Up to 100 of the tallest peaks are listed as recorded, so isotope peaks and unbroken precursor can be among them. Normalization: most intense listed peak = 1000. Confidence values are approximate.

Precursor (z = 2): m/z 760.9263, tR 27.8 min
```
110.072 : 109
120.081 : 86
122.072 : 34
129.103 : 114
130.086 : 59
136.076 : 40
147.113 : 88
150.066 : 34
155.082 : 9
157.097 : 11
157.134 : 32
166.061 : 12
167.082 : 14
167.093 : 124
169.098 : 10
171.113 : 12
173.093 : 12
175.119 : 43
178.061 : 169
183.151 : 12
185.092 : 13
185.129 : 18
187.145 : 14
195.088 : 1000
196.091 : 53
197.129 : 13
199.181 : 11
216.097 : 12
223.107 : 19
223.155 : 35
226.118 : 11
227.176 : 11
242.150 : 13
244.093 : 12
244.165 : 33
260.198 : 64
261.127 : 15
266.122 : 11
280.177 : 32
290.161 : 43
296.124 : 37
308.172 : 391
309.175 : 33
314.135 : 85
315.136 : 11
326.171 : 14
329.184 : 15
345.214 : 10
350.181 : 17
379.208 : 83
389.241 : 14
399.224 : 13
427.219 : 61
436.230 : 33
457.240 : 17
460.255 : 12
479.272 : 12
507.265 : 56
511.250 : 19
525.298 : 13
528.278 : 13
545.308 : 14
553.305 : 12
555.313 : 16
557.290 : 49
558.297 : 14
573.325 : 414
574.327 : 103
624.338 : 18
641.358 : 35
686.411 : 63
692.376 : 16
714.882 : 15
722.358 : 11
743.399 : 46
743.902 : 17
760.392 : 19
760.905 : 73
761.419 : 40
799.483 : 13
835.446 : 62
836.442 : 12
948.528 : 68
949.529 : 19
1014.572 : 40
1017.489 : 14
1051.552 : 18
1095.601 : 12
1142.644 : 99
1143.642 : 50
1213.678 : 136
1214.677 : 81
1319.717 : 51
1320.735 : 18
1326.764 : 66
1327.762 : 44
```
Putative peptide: GHIAGATNLLPSEIK
Confidence in the match: very high
Alternative assignments: n/a
PTMs: none
Chemical formula: C67H113N19O21
Calculated monoisotopic mass: 1519.8358 Da
Bond coverage: 11 of 14
From protein: Uncharacterized protein YibN (A6E75_02500, A0A2T9Q9C8)
Protein positions: 68-82
Organism: Salmonella enterica
Observed mass: 1519.838 Da
What each peak is: y1 147.113, y2 260.198, y3 389.241, y5 573.325, y6 686.411, y11 1142.644, y12 1213.678, y13 1326.764, b2 195.088, b3 308.172, b4 379.208, b5 436.230, b6 507.265, b8 722.358, b9 835.446, b10 948.528, y1-H2O 129.103, y1-NH3 130.086, y5-H2O 555.313, b3-H2O 290.161, a2 167.093, a3 280.177, a6 479.272, internal-AT-H2O 155.082, internal-PS-CO 157.097, internal-IA-CO 157.134, internal-PS-H2O 167.082, internal-AT 173.093, internal-PS 185.092, internal-IA 185.129, internal-LL-CO 199.181, internal-TN 216.097, internal-LL 227.176, internal-IAG 242.150, internal-PSE-H2O 296.124, internal-PSE 314.135, internal-TNL 329.184, internal-LPSE 427.219, imm(H) 110.072, b2 isotope 196.091, b3 isotope 309.175, internal-PSE isotope 315.136, y5 isotope 574.327, b9 isotope 836.442, b10 isotope 949.529, y11 isotope 1143.642, y12 isotope 1214.677, y13 isotope 1327.762

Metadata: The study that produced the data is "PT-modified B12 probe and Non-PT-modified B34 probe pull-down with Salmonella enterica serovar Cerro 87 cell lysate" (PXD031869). The sample was prepared from Salmonella enterica subsp. enterica serovar Cerro. Sample conditions: strain: Cerro 87; material: cell lysate pull-down; medium: LB; treatment: PT-modified DNA probe B12 pull-down. Protease: trypsin. The instrument used was Q Exactive.